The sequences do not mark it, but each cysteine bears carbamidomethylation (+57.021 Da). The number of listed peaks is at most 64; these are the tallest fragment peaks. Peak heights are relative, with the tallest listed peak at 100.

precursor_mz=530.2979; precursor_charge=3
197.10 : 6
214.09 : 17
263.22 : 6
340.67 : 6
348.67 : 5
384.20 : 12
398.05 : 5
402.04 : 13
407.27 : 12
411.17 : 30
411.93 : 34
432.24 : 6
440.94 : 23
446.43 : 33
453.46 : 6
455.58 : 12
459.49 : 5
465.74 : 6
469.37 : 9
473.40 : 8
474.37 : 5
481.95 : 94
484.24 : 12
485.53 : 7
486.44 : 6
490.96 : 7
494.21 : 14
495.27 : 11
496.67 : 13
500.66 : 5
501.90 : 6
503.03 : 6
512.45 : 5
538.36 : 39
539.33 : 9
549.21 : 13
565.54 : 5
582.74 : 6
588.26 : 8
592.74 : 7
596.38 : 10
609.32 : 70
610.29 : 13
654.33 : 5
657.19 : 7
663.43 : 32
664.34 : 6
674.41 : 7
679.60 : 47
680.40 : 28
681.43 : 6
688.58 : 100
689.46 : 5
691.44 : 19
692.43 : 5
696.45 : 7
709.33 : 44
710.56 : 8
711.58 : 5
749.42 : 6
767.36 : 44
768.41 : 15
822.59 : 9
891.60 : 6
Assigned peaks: 688.58 is y13 2+ | 481.95 is b10-H2O 2+ | 609.32 is y5 | 767.36 is y7 | 709.33 is b7 | 538.36 is y4 | 411.93 is b8 2+ | 446.43 is b9-H2O 2+ | 680.40 is y6 | 440.94 is y8 2+ | 691.44 is b7-H2O | 214.09 is b2 | 768.41 is y7 M+1 | 610.29 is y5 M+1 | 455.58 is b9 2+ | 384.20 is y7 2+ | 407.27 is y3 | 596.38 is b6 | 539.33 is y4 M+1 | 822.59 is b8 | 490.96 is b10 2+ | 749.42 is y7-H2O | 340.67 is y6 2+ | 681.43 is y6 M+1 | 197.10 is b2-NH3
ID: VNPIATILSAAMM(ox)LK
Reliability: 80%
Lower-ranked matches: VNPIATILSAAM(ox)MLK, probability 15%

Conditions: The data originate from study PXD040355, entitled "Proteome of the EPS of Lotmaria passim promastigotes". Experimental condition: organism: Lotmaria passim; material: extracellular polymeric substances with extracellular vesicles from promastigotes; time: late-log phase; extract: 100,000 x g ultracentrifugation pellet, in-gel trypsin digest. Protein cleavage by trypsin. Instrument: LTQ Orbitrap Velos; fragmentation: CID. The fragment scans are low resolution (about ±0.5 m/z).